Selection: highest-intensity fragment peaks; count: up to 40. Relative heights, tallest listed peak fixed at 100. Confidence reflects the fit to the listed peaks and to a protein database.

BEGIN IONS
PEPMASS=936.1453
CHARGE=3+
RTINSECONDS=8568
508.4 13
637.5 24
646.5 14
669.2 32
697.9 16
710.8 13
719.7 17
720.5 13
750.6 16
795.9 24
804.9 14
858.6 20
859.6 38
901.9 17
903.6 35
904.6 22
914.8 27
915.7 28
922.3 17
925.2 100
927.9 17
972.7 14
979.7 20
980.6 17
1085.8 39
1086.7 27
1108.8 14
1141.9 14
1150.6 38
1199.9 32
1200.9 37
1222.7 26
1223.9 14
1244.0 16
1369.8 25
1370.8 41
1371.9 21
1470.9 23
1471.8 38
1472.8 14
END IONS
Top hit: (tmt)-GTQETILLNHTFNETQIEWFR [almost certain, 99%]
Cleavages seen: 11 of 20
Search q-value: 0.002
Protein's organism: Mus musculus
Measured neutral mass: 2805.414 Da
Stretches of unproven order: G1-I6, L8-N9, T15-Q16, W19-R21
Peak identities:
508.4 → y(3)
637.5 → y(4)
750.6 → y(5)
979.7 → y(7)
1108.8 → y(8)
1222.7 → y(9)
1369.8 → y(10)
1470.9 → y(11)
859.6 → b(6)
972.7 → b(7)
1199.9 → b(9)
669.2 → b(10)++
719.7 → b(11)++
914.8 → b(14)++
1150.6 → b(18)++
710.8 → b(11)-H2O++
1085.8 → b(8) or b(17)++
1223.9 → y(9) isotope

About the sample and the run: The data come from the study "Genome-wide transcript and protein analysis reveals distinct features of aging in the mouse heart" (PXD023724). Sample: Mus musculus. The sample: strain: Diversity Outbred; material: heart; mixed in run: 10 mice of ages 6, 12 and 18 months, both sexes. Protein digestion was performed with trypsin. The measurements used Orbitrap Fusion as the mass spectrometer and CID for fragmentation. Expect fragment mass errors of up to 0.5 m/z.